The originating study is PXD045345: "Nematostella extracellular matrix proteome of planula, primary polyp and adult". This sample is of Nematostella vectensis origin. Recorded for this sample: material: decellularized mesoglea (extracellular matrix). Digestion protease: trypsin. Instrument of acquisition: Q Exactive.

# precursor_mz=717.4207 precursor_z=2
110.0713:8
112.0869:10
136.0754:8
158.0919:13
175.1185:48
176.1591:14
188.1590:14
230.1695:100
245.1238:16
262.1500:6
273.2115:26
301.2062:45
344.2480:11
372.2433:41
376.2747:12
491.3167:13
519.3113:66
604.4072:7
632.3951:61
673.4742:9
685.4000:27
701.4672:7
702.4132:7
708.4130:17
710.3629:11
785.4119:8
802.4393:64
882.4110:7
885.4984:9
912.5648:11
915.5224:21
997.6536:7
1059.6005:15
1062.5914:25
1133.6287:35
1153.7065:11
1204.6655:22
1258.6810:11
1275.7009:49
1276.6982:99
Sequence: (+229.16)-AAFLPSSVGLSR, 99%
Formula: C62[13C]4H109N16[15N]O18
Monoisotopic mass: 1432.8241 Da
Explained intensity: 66%
Backbone bonds with an ion: 7 of 11
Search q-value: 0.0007
Observed mass: 1432.827 Da
Order not fixed by the main ion series: P5-G9
Annotated peaks:
110.0713:8 (?)
112.0869:10 (Imm-R-NH3)
136.0754:8 (?)
158.0919:13 (y1-NH3)
175.1185:48 (y1)
176.1591:14 (?)
188.1590:14 (?)
230.1695:100 (tag ion)
245.1238:16 (y2-NH3)
262.1500:6 (y2)
273.2115:26 (a1)
301.2062:45 (b1)
344.2480:11 (a2)
372.2433:41 (b2)
376.2747:12 (?)
491.3167:13 (a3)
519.3113:66 (b3)
604.4072:7 (?)
632.3951:61 (b4)
673.4742:9 (?)
685.4000:27 (?)
701.4672:7 (?)
702.4132:7 (?)
708.4130:17 (p-H2O²⁺)
710.3629:11 (?)
785.4119:8 (y8-NH3)
802.4393:64 (y8)
882.4110:7 (?)
885.4984:9 (b7-H2O)
912.5648:11 (?)
915.5224:21 (y9)
997.6536:7 (?)
1059.6005:15 (b9)
1062.5914:25 (y10)
1133.6287:35 (y11)
1153.7065:11 (?)
1204.6655:22 (?)
1258.6810:11 (?)
1275.7009:49 (?)
1276.6982:99 (?)